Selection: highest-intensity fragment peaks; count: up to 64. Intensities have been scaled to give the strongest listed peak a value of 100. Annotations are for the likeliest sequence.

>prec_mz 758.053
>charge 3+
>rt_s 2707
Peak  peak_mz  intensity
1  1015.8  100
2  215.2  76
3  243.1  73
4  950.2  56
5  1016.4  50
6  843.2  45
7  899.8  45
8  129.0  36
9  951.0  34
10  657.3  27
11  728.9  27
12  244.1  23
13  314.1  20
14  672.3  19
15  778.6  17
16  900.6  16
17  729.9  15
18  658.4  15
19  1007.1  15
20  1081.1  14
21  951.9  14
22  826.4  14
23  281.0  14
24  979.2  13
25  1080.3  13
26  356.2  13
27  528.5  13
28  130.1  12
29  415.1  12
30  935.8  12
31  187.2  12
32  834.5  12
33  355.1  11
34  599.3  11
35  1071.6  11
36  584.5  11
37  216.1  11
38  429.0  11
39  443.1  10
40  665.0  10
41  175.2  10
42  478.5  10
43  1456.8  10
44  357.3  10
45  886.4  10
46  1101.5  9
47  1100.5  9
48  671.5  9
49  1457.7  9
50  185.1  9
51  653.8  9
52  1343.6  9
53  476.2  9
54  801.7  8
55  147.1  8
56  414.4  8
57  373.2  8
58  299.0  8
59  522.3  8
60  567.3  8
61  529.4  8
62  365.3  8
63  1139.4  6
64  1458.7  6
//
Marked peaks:
* 147.1 = y1 +K
* 528.5 = y5
* 657.3 = y6 +E
* 1100.5 = y10
* 1343.6 = y12 +NE
* 672.3 = y12++
* 1456.8 = y13 +L
* 728.9 = y13++
* 778.6 = y14++ +V
* 899.8 = y16++ +LE
* 950.2 = y17++ +T
* 1015.8 = y18++ +M
* 1080.3 = y19++ +E
* 243.1 = b2 +IE
* 129.0 = y1-H2O
* 355.1 = y4-NH3
* 826.4 = y8-NH3
* 356.2 = b3-H2O
* 215.2 = a2
* 843.2 = y8 or y15++
* 658.4 = y6 M+1
* 1457.7 = y13 M+1
What it could be:
#1 IEMTLEVLNEKEADERPAGK: 99%
Share of listed intensity explained: 55%; Bonds covered: 11 of 19; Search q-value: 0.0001

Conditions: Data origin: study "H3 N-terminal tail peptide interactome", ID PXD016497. This one is from Xenopus laevis. Sample details: material: egg extract; extract: biotinylated H3.3 N-terminal tail peptide pull-down, streptavidin beads. For digestion, trypsin was used. Note that the data were acquired on Orbitrap Fusion with HCD fragmentation. Expect fragment mass errors of up to 0.5 m/z.